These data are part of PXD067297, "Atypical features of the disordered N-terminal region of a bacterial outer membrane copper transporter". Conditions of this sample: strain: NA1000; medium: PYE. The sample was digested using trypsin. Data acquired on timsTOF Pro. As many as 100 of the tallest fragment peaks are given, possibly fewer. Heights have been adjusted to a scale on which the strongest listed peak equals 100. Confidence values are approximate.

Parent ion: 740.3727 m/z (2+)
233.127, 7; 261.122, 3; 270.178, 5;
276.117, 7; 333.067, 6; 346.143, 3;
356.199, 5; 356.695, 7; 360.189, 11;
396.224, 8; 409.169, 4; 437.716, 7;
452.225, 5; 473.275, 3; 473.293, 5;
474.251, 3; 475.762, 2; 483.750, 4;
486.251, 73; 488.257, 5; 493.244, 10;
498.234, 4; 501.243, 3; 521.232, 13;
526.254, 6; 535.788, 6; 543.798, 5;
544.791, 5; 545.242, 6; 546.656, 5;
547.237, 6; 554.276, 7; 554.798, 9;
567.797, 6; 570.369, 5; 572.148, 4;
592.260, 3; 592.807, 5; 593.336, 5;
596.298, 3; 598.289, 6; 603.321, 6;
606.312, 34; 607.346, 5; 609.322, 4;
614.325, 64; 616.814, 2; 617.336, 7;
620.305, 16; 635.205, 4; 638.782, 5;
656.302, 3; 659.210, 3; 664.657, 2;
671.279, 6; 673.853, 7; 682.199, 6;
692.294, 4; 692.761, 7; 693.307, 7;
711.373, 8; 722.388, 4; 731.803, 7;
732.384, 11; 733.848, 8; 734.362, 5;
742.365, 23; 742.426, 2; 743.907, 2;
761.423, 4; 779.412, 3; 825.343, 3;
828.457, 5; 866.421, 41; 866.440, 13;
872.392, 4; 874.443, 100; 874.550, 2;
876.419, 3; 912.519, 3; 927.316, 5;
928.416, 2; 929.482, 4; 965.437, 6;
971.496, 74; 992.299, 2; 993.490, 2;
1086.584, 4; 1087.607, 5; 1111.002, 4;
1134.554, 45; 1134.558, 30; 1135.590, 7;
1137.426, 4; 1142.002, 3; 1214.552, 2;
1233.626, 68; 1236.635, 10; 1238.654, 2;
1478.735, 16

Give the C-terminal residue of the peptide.
The residue is aspartate (D).

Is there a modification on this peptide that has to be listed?
None to report.

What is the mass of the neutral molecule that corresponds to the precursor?
1478.731 Da, which is the difference m/z − 1.00728 multiplied by 2.

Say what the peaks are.
y5 at 606.312 | y7 +PY at 866.421 | b4 at 501.243 | b5 +I at 614.325 | b6 +P at 711.373 | b7 +Y at 874.443 | b8 +P at 971.496 | b8++ at 486.251 | b9 +Y at 1134.558 | b10 +V at 1233.626 | b11++ +L at 673.853 | int. PY-CO at 233.127 | int. PY at 261.122 | int. PYV at 360.189 | int. PYVL at 473.275 | int. PYPYV at 620.305

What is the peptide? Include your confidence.
1) SRQEIPYPYVLD [0.99]

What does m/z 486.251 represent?
The identity of the m/z 486.251 peak is b8++: the first 8 residues (SRQEIPYP), charge 2+.

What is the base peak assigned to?
Ion b7 is the peak at m/z 874.443: the first 7 residues (SRQEIPY), charge 1+.